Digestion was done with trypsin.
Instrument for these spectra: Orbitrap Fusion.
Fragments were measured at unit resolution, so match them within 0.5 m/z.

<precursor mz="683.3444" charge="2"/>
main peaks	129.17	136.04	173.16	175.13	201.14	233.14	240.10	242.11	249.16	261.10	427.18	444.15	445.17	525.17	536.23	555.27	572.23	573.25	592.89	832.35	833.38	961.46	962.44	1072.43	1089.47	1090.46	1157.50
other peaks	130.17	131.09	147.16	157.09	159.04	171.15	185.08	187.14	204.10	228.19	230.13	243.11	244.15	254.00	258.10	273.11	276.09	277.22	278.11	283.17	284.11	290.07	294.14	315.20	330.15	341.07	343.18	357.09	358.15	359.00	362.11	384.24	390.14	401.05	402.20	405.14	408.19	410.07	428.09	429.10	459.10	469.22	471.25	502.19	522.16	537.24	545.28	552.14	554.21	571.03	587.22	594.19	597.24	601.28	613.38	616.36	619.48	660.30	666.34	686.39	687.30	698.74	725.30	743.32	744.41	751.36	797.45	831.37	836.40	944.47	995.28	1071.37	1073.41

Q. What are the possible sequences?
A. YLQEFLQPGDR [0.99]

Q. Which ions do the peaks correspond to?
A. {"444.15": "y4+", "832.35": "y7+", "961.46": "y8+", "1089.47": "y9+", "572.23": "y5+", "249.16": "a2+", "175.13": "y1+", "427.18": "y4-NH3+", "445.17": "y4+ iso1", "1090.46": "y9+ iso1", "1072.43": "y9-NH3+", "962.44": "y8+ iso1", "573.25": "y5+ iso1", "833.38": "y7+ iso1", "405.14": "b3+", "554.21": "y5-H2O+", "1073.41": "y9-NH3+ iso1", "277.22": "b2+", "157.09": "y1-H2O+", "343.18": "y6++", "290.07": "y2+", "273.11": "y2-NH3+"}

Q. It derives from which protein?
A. UDP-N-acetylmuramoyl-tripeptide--D-alanyl-D-alanine ligase (murF, Q118X3), residues 438 to 448.

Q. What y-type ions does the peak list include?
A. y1, y2, y4, y5, y6, y7, y8 and y9.